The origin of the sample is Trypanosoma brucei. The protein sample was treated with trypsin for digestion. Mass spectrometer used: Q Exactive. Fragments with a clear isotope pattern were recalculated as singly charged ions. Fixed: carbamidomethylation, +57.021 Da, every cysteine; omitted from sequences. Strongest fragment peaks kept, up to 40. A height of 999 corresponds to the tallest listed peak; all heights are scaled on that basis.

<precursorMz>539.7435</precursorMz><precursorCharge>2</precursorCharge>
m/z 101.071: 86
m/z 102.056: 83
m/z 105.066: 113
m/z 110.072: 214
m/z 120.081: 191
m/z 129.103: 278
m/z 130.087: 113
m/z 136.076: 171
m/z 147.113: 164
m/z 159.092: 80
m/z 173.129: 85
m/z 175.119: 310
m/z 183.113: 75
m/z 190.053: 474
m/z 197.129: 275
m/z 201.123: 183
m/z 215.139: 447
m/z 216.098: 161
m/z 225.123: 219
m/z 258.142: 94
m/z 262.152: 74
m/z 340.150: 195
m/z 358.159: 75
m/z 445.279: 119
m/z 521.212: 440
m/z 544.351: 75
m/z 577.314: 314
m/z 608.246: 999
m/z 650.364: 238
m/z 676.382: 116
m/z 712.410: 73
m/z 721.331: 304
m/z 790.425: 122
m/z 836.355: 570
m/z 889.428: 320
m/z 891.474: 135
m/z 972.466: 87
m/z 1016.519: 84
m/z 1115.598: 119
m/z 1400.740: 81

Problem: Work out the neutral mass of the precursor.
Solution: In daltons, 1077.472, from (m/z − 1.00728) × 2.

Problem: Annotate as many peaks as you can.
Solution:
* 102.06 = a1
* 173.13 = int(LS-CO)
* 175.12 = y1
* 183.11 = int(LS-H2O)
* 201.12 = int(LS)
* 215.14 = a2
* 225.12 = b2-H2O
* 340.15 = b3-H2O
* 358.16 = b3
* 521.21 = y4
* 608.25 = y5
* 721.33 = y6
* 836.36 = y7

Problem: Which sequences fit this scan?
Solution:
  ELDLSGCER (confidence 99%)

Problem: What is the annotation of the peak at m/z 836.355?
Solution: m/z 836.355 corresponds to y7, i.e. the last 7 residues (DLSGCER), charge 1+.

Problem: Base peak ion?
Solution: m/z 608.246 is y5: the last 5 residues (SGCER), charge 1+.